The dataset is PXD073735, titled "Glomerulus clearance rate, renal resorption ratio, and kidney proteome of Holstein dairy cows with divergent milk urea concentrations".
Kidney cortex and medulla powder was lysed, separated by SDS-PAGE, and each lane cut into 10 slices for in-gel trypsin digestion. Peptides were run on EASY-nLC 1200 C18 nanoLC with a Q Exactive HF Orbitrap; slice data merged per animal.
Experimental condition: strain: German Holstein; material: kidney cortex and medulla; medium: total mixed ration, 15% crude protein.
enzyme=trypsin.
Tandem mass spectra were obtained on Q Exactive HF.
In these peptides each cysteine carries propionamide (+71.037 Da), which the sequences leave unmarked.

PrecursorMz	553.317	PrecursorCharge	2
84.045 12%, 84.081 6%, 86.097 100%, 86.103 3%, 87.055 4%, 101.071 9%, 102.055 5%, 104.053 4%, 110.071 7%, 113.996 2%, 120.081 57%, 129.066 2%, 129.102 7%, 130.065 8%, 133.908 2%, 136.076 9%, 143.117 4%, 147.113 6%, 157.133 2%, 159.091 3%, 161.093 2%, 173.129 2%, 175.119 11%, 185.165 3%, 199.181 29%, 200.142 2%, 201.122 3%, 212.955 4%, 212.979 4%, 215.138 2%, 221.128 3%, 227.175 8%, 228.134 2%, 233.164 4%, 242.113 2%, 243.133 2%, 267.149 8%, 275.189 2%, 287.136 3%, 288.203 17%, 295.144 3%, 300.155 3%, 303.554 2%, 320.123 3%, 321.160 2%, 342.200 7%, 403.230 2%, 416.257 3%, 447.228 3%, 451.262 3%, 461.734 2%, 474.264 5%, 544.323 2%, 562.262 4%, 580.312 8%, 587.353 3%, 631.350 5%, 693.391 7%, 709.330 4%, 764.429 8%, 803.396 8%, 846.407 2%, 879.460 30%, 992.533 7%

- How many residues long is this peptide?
  Length: 9 residues.

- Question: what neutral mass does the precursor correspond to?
  Subtract 1.00728 from the m/z and multiply the result by 2: 1104.619 Da.

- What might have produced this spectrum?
  ILDAIELYR (99%)

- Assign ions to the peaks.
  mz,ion
84.045,immonium E-H2O
86.097,immonium L/I
102.055,immonium E
136.076,immonium Y
175.119,y1
199.181,a2
215.138,internal IE-CO
227.175,b2
243.133,internal IE
300.155,internal LDA
321.160,y2-NH3
342.200,b3
451.262,y3
580.312,y4
693.391,y5
764.429,y6
879.460,y7
992.533,y8
Probably mixed in: FFLGNQFGDSQQLR/3 at m/z 552.94, with y2 288.203, b2 295.144, y3 416.257, y4 544.323, y5 631.350, y7 803.396